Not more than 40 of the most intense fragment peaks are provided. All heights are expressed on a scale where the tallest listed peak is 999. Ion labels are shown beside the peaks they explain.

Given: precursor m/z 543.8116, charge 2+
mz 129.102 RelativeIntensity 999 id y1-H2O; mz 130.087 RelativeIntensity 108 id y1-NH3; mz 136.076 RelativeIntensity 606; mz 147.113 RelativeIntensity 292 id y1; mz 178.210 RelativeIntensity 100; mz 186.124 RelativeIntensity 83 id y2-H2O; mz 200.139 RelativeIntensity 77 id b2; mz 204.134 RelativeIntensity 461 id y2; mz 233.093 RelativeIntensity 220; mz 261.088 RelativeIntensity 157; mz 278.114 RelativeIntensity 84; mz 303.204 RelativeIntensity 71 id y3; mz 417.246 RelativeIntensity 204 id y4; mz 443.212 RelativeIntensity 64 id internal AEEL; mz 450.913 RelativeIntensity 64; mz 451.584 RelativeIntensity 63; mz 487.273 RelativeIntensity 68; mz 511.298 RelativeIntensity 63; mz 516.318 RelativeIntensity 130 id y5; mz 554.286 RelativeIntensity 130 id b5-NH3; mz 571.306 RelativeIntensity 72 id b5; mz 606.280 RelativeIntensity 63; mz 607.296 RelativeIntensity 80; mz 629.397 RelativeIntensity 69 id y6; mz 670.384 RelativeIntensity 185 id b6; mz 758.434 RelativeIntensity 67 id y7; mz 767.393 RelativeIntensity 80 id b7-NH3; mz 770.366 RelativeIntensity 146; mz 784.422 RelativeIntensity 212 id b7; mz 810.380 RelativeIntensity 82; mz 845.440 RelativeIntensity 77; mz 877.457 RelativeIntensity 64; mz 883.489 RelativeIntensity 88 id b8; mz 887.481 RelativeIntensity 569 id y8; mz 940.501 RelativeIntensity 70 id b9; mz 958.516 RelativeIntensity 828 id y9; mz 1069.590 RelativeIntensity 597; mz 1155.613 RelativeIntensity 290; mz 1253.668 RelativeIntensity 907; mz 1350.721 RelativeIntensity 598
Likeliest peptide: KAEELVNVGK - 99%
Mods: none
Elemental formula: C47H83N13O16
Monoisotopic mass: 1085.6081 Da
Precursor error: +0.5 ppm
Explained intensity: 53%
Backbone bonds with an ion: 9 of 9
From protein: WD repeat-containing protein 74-like (LOC113507915, A0A7E5X0H2)
Precursor neutral mass: 1085.609 Da
Order not fixed by the main ion series: none

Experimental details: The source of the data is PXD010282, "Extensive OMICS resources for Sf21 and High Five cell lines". Organisms in this study: Spodoptera frugiperda and Trichoplusia ni. Experimental condition: strain: High Five; material: cells; extract: tryptic peptides, high pH reversed-phase prefractionated; method: MaxQuant Andromeda peak list, HCD FTMS. The proteins were cleaved with trypsin. Fragments with a clear isotope pattern were recalculated as singly charged ions.